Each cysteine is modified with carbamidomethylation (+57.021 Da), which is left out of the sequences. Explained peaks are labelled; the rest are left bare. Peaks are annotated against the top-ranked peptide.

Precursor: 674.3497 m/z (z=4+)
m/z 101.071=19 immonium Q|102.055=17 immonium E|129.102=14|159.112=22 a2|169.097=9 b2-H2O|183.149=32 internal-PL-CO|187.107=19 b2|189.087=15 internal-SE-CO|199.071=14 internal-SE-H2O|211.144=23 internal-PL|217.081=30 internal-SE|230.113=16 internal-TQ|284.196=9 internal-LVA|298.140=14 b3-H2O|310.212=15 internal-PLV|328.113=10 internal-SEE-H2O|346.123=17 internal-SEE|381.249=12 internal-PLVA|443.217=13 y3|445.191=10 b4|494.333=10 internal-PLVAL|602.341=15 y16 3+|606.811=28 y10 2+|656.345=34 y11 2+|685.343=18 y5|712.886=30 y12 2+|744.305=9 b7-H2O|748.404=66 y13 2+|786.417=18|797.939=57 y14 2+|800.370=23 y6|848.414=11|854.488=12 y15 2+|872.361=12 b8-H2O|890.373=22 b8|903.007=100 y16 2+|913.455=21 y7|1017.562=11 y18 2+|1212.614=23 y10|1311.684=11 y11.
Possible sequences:
1. VSEESETQPLVALVGNKIDLEHMR (confidence 99%)
Monoisotopic mass: 2693.3694 Da
Protein's organism: Homo sapiens
Measured neutral mass: 2693.370 Da
Residues whose order the peaks leave open: V1-S2, S5-E6, T7-Q8, G15-K17, L20-E21, H22-R24

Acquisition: Sample: Homo sapiens. Conditions of this sample: material: ejaculated spermatozoa. Digestion enzyme: trypsin. The data were collected using HCD fragmentation.